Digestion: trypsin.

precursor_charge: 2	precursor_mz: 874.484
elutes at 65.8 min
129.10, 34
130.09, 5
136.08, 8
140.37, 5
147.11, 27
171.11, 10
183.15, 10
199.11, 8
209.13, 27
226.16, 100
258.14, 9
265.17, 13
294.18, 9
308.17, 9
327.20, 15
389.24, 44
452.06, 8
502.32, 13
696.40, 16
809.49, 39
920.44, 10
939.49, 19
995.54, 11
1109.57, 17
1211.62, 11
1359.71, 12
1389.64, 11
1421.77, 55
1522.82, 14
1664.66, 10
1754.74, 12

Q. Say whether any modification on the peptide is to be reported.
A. No.

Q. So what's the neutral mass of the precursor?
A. Neutral mass: 1746.953 Da; formula: (m/z − 1.00728) × 2.

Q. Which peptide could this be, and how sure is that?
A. KPTPLSEADIGHILEK - very likely

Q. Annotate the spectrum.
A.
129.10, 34 [y1-H2O+]
130.09, 5 [y1-NH3+]
136.08, 8 [unknown]
140.37, 5 [unknown]
147.11, 27 [y1+]
171.11, 10 [int. IG]
183.15, 10 [unknown]
199.11, 8 [int. PT]
209.13, 27 [b2-NH3+]
226.16, 100 [b2+]
258.14, 9 [y2-H2O+]
265.17, 13 [unknown]
294.18, 9 [unknown]
308.17, 9 [int. IGH]
327.20, 15 [b3+]
389.24, 44 [y3+]
452.06, 8 [unknown]
502.32, 13 [y4+]
696.40, 16 [y6+]
809.49, 39 [y7+]
920.44, 10 [unknown]
939.49, 19 [b9+]
995.54, 11 [y9+]
1109.57, 17 [b11+]
1211.62, 11 [y11+]
1359.71, 12 [b13+]
1389.64, 11 [unknown]
1421.77, 55 [y13+]
1522.82, 14 [y14+]
1664.66, 10 [unknown]
1754.74, 12 [unknown]

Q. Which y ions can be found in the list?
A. y1, y3, y4, y6, y7, y9, y11, y13 and y14.

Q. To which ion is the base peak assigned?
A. The signal at m/z 226.16 corresponds to b2+, namely the first 2 residues (KP), charge 1+.

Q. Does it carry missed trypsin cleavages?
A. No missed sites.